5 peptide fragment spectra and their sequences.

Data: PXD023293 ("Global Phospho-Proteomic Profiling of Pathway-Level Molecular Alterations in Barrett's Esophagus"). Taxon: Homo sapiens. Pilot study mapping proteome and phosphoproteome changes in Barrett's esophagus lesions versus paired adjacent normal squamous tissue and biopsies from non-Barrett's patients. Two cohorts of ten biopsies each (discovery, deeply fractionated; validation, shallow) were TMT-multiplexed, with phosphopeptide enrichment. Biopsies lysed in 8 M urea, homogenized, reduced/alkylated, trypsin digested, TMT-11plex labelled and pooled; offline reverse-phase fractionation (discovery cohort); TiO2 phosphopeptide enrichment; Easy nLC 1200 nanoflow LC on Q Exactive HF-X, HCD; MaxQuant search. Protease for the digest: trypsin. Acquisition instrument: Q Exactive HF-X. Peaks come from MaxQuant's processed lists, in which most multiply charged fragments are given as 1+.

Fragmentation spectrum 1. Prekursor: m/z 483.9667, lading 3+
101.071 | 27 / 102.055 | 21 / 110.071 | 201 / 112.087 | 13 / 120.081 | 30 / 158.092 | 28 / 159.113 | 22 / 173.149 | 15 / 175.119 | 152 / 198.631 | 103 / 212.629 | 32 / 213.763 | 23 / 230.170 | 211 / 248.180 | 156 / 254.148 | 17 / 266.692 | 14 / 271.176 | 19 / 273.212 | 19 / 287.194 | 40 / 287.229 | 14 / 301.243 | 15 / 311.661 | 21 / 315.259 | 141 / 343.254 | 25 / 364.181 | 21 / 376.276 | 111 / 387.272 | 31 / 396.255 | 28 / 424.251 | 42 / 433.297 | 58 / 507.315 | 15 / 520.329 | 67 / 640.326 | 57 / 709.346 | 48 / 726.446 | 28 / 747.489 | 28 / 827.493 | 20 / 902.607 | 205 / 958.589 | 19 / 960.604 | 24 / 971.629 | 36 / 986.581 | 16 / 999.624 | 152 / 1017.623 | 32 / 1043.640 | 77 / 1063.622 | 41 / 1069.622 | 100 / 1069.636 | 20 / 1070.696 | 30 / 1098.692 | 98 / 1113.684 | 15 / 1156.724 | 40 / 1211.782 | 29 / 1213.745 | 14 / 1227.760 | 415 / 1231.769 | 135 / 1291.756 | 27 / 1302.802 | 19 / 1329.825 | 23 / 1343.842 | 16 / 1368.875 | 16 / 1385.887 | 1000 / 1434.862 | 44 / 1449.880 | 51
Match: (+229.16)-IM(+15.99)K(+229.16)SEVLR - strong, 90%
Fragment assignments:
101.071 | 27 unknown / 102.055 | 21 immonium E / 110.071 | 201 unknown / 112.087 | 13 immonium R-NH3 / 120.081 | 30 unknown / 158.092 | 28 y1-NH3 / 159.113 | 22 unknown / 173.149 | 15 unknown / 175.119 | 152 y1 / 198.631 | 103 unknown / 212.629 | 32 unknown / 213.763 | 23 unknown / 230.170 | 211 tag ion / 248.180 | 156 unknown / 254.148 | 17 unknown / 266.692 | 14 unknown / 271.176 | 19 y2-NH3 / 273.212 | 19 unknown / 287.194 | 40 unknown / 287.229 | 14 unknown / 301.243 | 15 unknown / 311.661 | 21 unknown / 315.259 | 141 a1 / 343.254 | 25 b1 / 364.181 | 21 unknown / 376.276 | 111 unknown / 387.272 | 31 y3 / 396.255 | 28 unknown / 424.251 | 42 unknown / 433.297 | 58 unknown / 507.315 | 15 unknown / 520.329 | 67 unknown / 640.326 | 57 unknown / 709.346 | 48 unknown / 726.446 | 28 unknown / 747.489 | 28 unknown / 827.493 | 20 unknown / 902.607 | 205 unknown / 958.589 | 19 unknown / 960.604 | 24 y6 / 971.629 | 36 unknown / 986.581 | 16 unknown / 999.624 | 152 b5-CH4SO / 1017.623 | 32 unknown / 1043.640 | 77 y7-CH4SO / 1063.622 | 41 b5 / 1069.622 | 100 unknown / 1069.636 | 20 unknown / 1070.696 | 30 unknown / 1098.692 | 98 b6-CH4SO / 1113.684 | 15 unknown / 1156.724 | 40 unknown / 1211.782 | 29 b7-CH4SO / 1213.745 | 14 unknown / 1227.760 | 415 unknown / 1231.769 | 135 unknown / 1291.756 | 27 unknown / 1302.802 | 19 unknown / 1329.825 | 23 unknown / 1343.842 | 16 unknown / 1368.875 | 16 unknown / 1385.887 | 1000 unknown / 1434.862 | 44 unknown / 1449.880 | 51 p

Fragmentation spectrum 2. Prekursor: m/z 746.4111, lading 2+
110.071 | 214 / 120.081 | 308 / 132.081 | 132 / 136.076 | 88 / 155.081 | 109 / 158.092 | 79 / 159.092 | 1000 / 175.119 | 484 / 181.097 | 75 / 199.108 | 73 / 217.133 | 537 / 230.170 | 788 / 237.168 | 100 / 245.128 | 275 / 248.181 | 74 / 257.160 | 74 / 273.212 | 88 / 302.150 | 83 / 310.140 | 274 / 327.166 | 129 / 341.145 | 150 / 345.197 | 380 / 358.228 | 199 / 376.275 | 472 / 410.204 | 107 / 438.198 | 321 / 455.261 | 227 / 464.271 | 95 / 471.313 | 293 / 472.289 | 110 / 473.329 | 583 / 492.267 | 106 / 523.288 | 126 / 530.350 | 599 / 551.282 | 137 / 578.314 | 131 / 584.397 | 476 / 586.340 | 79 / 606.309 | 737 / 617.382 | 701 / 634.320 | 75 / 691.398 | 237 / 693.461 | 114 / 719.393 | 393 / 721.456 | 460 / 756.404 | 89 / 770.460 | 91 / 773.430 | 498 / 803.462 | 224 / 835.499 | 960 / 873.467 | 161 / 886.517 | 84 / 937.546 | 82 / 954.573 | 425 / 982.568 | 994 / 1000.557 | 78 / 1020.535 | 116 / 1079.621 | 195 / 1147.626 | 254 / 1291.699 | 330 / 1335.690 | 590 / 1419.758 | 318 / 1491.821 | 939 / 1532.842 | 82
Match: (+229.16)-DFNIPGFPTVR - very strong, 99%
Fragment assignments:
110.071 | 214 unknown / 120.081 | 308 immonium F / 132.081 | 132 unknown / 136.076 | 88 unknown / 155.081 | 109 unknown / 158.092 | 79 y1-NH3 / 159.092 | 1000 unknown / 175.119 | 484 y1 / 181.097 | 75 unknown / 199.108 | 73 unknown / 217.133 | 537 unknown / 230.170 | 788 tag ion / 237.168 | 100 unknown / 245.128 | 275 unknown / 248.181 | 74 unknown / 257.160 | 74 y2-NH3 / 273.212 | 88 unknown / 302.150 | 83 internal PGF / 310.140 | 274 unknown / 327.166 | 129 unknown / 341.145 | 150 unknown / 345.197 | 380 b1 / 358.228 | 199 unknown / 376.275 | 472 unknown / 410.204 | 107 unknown / 438.198 | 321 unknown / 455.261 | 227 y4-NH3 / 464.271 | 95 a2 / 471.313 | 293 unknown / 472.289 | 110 y4 / 473.329 | 583 unknown / 492.267 | 106 b2 / 523.288 | 126 unknown / 530.350 | 599 unknown / 551.282 | 137 unknown / 578.314 | 131 a3 / 584.397 | 476 unknown / 586.340 | 79 unknown / 606.309 | 737 b3 / 617.382 | 701 unknown / 634.320 | 75 unknown / 691.398 | 237 a4 / 693.461 | 114 unknown / 719.393 | 393 b4 / 721.456 | 460 unknown / 756.404 | 89 y7-NH3 / 770.460 | 91 unknown / 773.430 | 498 y7 / 803.462 | 224 unknown / 835.499 | 960 unknown / 873.467 | 161 b6 / 886.517 | 84 y8 / 937.546 | 82 unknown / 954.573 | 425 unknown / 982.568 | 994 unknown / 1000.557 | 78 y9 / 1020.535 | 116 b7 / 1079.621 | 195 unknown / 1147.626 | 254 y10 / 1291.699 | 330 unknown / 1335.690 | 590 unknown / 1419.758 | 318 unknown / 1491.821 | 939 p / 1532.842 | 82 unknown

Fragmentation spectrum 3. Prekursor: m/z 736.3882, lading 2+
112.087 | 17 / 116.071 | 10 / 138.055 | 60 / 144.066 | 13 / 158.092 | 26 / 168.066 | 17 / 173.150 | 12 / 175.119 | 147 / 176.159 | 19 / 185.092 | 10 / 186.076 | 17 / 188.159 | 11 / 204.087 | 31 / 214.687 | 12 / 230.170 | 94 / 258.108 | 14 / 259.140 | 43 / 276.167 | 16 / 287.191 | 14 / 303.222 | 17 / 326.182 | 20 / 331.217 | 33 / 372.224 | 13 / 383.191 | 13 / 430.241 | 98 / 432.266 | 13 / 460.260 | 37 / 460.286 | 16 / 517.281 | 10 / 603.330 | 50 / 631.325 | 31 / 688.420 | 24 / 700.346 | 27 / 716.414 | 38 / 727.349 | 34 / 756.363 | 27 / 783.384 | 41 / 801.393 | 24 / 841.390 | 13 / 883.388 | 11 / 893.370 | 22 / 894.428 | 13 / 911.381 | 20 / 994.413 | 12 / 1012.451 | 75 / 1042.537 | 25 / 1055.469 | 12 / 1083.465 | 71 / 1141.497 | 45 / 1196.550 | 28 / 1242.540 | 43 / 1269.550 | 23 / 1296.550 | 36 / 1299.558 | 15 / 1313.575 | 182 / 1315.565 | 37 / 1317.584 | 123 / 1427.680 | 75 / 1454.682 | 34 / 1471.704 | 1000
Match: (+229.16)-GTQSIPNDSPAR - strong, 90%
Fragment assignments:
112.087 | 17 immonium R-NH3 / 116.071 | 10 unknown / 138.055 | 60 unknown / 144.066 | 13 unknown / 158.092 | 26 y1-NH3 / 168.066 | 17 unknown / 173.150 | 12 unknown / 175.119 | 147 y1 / 176.159 | 19 unknown / 185.092 | 10 unknown / 186.076 | 17 unknown / 188.159 | 11 unknown / 204.087 | 31 unknown / 214.687 | 12 unknown / 230.170 | 94 tag ion / 258.108 | 14 unknown / 259.140 | 43 unknown / 276.167 | 16 unknown / 287.191 | 14 b1 / 303.222 | 17 unknown / 326.182 | 20 y3-NH3 / 331.217 | 33 unknown / 372.224 | 13 unknown / 383.191 | 13 unknown / 430.241 | 98 y4 / 432.266 | 13 unknown / 460.260 | 37 unknown / 460.286 | 16 unknown / 517.281 | 10 unknown / 603.330 | 50 b4 / 631.325 | 31 unknown / 688.420 | 24 a5 / 700.346 | 27 unknown / 716.414 | 38 b5 / 727.349 | 34 unknown / 756.363 | 27 y7 / 783.384 | 41 unknown / 801.393 | 24 unknown / 841.390 | 13 unknown / 883.388 | 11 unknown / 893.370 | 22 unknown / 894.428 | 13 unknown / 911.381 | 20 unknown / 994.413 | 12 unknown / 1012.451 | 75 unknown / 1042.537 | 25 b8 / 1055.469 | 12 unknown / 1083.465 | 71 unknown / 1141.497 | 45 unknown / 1196.550 | 28 unknown / 1242.540 | 43 unknown / 1269.550 | 23 unknown / 1296.550 | 36 unknown / 1299.558 | 15 unknown / 1313.575 | 182 unknown / 1315.565 | 37 unknown / 1317.584 | 123 unknown / 1427.680 | 75 unknown / 1454.682 | 34 unknown / 1471.704 | 1000 unknown

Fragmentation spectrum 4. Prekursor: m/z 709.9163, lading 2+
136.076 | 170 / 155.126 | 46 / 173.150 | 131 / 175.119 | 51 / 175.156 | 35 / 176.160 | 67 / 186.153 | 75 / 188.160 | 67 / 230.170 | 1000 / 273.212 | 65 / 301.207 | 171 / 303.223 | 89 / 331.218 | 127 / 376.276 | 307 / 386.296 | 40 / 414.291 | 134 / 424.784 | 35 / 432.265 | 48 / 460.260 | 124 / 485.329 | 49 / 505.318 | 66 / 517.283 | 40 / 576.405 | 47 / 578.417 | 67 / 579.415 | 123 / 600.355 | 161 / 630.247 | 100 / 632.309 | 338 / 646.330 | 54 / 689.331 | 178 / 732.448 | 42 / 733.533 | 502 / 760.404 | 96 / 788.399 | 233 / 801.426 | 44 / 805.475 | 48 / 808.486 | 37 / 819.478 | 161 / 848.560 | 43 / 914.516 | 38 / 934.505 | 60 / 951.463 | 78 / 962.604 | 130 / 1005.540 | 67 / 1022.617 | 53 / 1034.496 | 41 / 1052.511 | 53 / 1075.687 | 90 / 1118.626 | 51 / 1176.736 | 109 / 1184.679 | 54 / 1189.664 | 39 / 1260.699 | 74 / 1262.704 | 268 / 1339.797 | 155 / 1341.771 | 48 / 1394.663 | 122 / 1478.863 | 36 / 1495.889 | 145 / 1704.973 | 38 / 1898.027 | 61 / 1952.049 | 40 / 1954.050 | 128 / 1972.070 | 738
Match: (+229.16)-ALADSGGIEK(+229.16) - very strong, 99%
Fragment assignments:
136.076 | 170 unknown / 155.126 | 46 unknown / 173.150 | 131 unknown / 175.119 | 51 unknown / 175.156 | 35 unknown / 176.160 | 67 unknown / 186.153 | 75 unknown / 188.160 | 67 unknown / 230.170 | 1000 tag ion / 273.212 | 65 a1 / 301.207 | 171 b1 / 303.223 | 89 unknown / 331.218 | 127 unknown / 376.276 | 307 y1 / 386.296 | 40 a2 / 414.291 | 134 b2 / 424.784 | 35 unknown / 432.265 | 48 unknown / 460.260 | 124 unknown / 485.329 | 49 b3 / 505.318 | 66 y2 / 517.283 | 40 unknown / 576.405 | 47 unknown / 578.417 | 67 unknown / 579.415 | 123 unknown / 600.355 | 161 b4 / 630.247 | 100 unknown / 632.309 | 338 unknown / 646.330 | 54 unknown / 689.331 | 178 unknown / 732.448 | 42 y5 / 733.533 | 502 unknown / 760.404 | 96 unknown / 788.399 | 233 unknown / 801.426 | 44 b7 / 805.475 | 48 unknown / 808.486 | 37 unknown / 819.478 | 161 y6 / 848.560 | 43 unknown / 914.516 | 38 b8 / 934.505 | 60 y7 / 951.463 | 78 unknown / 962.604 | 130 unknown / 1005.540 | 67 y8 / 1022.617 | 53 unknown / 1034.496 | 41 unknown / 1052.511 | 53 unknown / 1075.687 | 90 unknown / 1118.626 | 51 y9 / 1176.736 | 109 unknown / 1184.679 | 54 unknown / 1189.664 | 39 unknown / 1260.699 | 74 unknown / 1262.704 | 268 unknown / 1339.797 | 155 unknown / 1341.771 | 48 unknown / 1394.663 | 122 unknown / 1478.863 | 36 unknown / 1495.889 | 145 unknown / 1704.973 | 38 unknown / 1898.027 | 61 unknown / 1952.049 | 40 unknown / 1954.050 | 128 unknown / 1972.070 | 738 unknown

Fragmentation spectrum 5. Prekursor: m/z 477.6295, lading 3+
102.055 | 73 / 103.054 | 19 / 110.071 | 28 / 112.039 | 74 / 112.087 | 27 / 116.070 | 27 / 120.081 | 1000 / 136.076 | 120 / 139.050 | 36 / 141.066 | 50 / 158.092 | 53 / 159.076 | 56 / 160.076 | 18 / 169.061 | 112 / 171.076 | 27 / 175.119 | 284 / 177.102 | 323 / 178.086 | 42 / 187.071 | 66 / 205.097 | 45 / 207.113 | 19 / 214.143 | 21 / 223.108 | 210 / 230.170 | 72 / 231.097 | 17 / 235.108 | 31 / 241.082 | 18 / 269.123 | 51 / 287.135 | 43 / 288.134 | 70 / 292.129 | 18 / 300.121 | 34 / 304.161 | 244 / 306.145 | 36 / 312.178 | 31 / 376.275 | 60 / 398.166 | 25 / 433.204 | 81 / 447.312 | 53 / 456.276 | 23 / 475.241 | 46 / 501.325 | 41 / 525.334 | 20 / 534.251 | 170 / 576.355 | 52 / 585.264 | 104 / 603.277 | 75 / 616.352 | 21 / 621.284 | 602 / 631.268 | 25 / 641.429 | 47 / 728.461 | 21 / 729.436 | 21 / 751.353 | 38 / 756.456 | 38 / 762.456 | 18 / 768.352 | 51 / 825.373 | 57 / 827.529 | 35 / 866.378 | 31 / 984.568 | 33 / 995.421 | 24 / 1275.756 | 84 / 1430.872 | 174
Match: (+229.16)-RSPVSVEAK(+229.16) - strong, 90%
Fragment assignments:
102.055 | 73 immonium E / 103.054 | 19 unknown / 110.071 | 28 unknown / 112.039 | 74 unknown / 112.087 | 27 immonium R-NH3 / 116.070 | 27 unknown / 120.081 | 1000 unknown / 136.076 | 120 unknown / 139.050 | 36 unknown / 141.066 | 50 unknown / 158.092 | 53 unknown / 159.076 | 56 unknown / 160.076 | 18 unknown / 169.061 | 112 unknown / 171.076 | 27 unknown / 175.119 | 284 unknown / 177.102 | 323 unknown / 178.086 | 42 unknown / 187.071 | 66 unknown / 205.097 | 45 unknown / 207.113 | 19 unknown / 214.143 | 21 unknown / 223.108 | 210 unknown / 230.170 | 72 tag ion / 231.097 | 17 unknown / 235.108 | 31 unknown / 241.082 | 18 unknown / 269.123 | 51 unknown / 287.135 | 43 unknown / 288.134 | 70 unknown / 292.129 | 18 unknown / 300.121 | 34 unknown / 304.161 | 244 unknown / 306.145 | 36 unknown / 312.178 | 31 unknown / 376.275 | 60 y1 / 398.166 | 25 unknown / 433.204 | 81 unknown / 447.312 | 53 y2 / 456.276 | 23 b2-NH3 / 475.241 | 46 unknown / 501.325 | 41 unknown / 525.334 | 20 unknown / 534.251 | 170 unknown / 576.355 | 52 y3 / 585.264 | 104 unknown / 603.277 | 75 unknown / 616.352 | 21 unknown / 621.284 | 602 unknown / 631.268 | 25 unknown / 641.429 | 47 unknown / 728.461 | 21 a5 / 729.436 | 21 unknown / 751.353 | 38 unknown / 756.456 | 38 b5 / 762.456 | 18 y5 / 768.352 | 51 unknown / 825.373 | 57 unknown / 827.529 | 35 unknown / 866.378 | 31 unknown / 984.568 | 33 b7 / 995.421 | 24 unknown / 1275.756 | 84 unknown / 1430.872 | 174 p